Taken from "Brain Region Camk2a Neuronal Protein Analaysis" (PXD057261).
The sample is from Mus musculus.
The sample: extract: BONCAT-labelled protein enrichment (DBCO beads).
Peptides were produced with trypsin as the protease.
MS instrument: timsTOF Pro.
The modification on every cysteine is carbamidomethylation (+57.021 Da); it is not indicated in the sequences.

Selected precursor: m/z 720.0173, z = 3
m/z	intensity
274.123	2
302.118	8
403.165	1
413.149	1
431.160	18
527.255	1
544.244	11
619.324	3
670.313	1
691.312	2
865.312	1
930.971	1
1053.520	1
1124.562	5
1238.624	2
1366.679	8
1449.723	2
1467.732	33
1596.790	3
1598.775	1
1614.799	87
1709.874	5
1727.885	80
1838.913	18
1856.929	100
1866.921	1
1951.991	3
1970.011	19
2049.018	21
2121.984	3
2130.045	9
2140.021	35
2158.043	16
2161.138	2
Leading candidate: [Formyl]-CLELFTELAEDKENYKK
Confidence: 80%
Alternatives: something else (prob. 20%)
Annotation: y15 = 1856.929; y13 = 1614.799; y14 = 1727.885; y12 = 1467.732; y16 = 1970.011; b3 = 431.160; y15-H2O = 1838.913; parent = 2158.043; b4 = 544.244; y11 = 1366.679; b2 = 302.118; y9 = 1124.562; y14-H2O = 1709.874; y16-H2O = 1951.991; y13-H2O = 1596.790; y10²⁺ = 619.324; a2 = 274.123; b5 = 691.312; y12-H2O = 1449.723; b3-H2O = 413.149; a3 = 403.165; y8 = 1053.520